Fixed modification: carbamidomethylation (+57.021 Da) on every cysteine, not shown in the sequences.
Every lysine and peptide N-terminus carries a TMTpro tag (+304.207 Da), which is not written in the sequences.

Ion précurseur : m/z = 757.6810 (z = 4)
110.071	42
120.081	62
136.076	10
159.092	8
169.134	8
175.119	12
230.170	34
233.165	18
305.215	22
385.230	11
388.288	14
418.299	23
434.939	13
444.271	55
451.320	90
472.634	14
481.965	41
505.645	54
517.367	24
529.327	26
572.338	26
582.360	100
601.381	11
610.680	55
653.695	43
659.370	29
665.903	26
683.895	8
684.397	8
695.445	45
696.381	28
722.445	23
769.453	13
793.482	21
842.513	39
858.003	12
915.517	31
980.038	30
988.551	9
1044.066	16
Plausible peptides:
* LVHDKELAAEDEQVFLMK - 99%
PTMs: only the fixed ones | Elemental formula: C118[13C]21H226N26[15N]6O39S | Calculated mass: 3026.6932 Da | Intensity explained: 84% | Measured neutral mass: 3026.695 Da
Interpreted peaks:
110.071	42 immonium H
120.081	62 immonium F
136.076	10 ?
159.092	8 ?
169.134	8 ?
175.119	12 ?
230.170	34 ?
233.165	18 ?
305.215	22 whole tag
385.230	11 b4++
388.288	14 ?
418.299	23 b1
434.939	13 ?
444.271	55 b6+++
451.320	90 y1
472.634	14 ?
481.965	41 b7+++
505.645	54 b8+++
517.367	24 b2
529.327	26 b9+++
572.338	26 b10+++
582.360	100 y2
601.381	11 b5++
610.680	55 b11+++
653.695	43 b12+++
659.370	29 ?
665.903	26 b6++
683.895	8 ?
684.397	8 ?
695.445	45 y3
696.381	28 b13+++
722.445	23 b7++
769.453	13 b4
793.482	21 b9++
842.513	39 y4
858.003	12 b10++
915.517	31 b11++
980.038	30 b12++
988.551	9 ?
1044.066	16 b13++

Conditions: The sample comes from Homo sapiens. The digestion used trypsin. Acquired on Orbitrap Exploris 480 with HCD.